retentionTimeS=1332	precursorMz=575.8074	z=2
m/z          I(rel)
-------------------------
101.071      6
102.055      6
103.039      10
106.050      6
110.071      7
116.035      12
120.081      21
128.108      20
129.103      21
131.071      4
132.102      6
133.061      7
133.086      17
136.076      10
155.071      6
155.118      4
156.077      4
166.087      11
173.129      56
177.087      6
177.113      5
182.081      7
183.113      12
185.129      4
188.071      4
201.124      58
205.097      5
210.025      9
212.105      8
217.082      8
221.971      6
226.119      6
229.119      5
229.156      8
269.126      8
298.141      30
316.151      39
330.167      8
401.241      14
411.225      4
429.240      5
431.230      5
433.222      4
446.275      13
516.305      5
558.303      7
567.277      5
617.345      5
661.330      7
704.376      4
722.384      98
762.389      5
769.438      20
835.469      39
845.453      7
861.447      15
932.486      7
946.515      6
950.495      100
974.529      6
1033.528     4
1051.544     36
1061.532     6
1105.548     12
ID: VTDIFERIAS (prob. 99%)
Formula: C51H83N13O17 | Monoisotopic mass: 1149.6030 Da | Error: -2.4 ppm | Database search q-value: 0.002 | From protein: Histone H2B type 1-A (H2BC1, Q96A08) | Residues: 68-77 | Specificity: one end was not made by the enzyme | Order not shown by the fragments: F5-E6
What each peak is:
102.06 imm(E)
106.05 y1
120.08 imm(F)
173.13 a2
177.09 y2
183.11 b2-H2O
185.13 internal IA
201.12 b2
217.08 internal TD
229.12 internal DI
298.14 b3-H2O
316.15 b3
330.17 internal TDI
401.24 a4
411.23 b4-H2O
429.24 b4
431.23 b7 2+
433.22 internal FER
446.28 y4
704.38 y6-H2O
722.38 y6
835.47 y7
861.45 b7
932.49 y8-H2O
950.50 y8
974.53 b8
1033.53 y9-H2O
1051.54 y9

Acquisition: Organism(s): Homo sapiens. The sample: material: sperm; extract: acid-extracted protamines, gel bands of protamine 1 and 2. Enzymatic digestion was performed using chymotrypsin. The measurements were made on Orbitrap Fusion Lumos.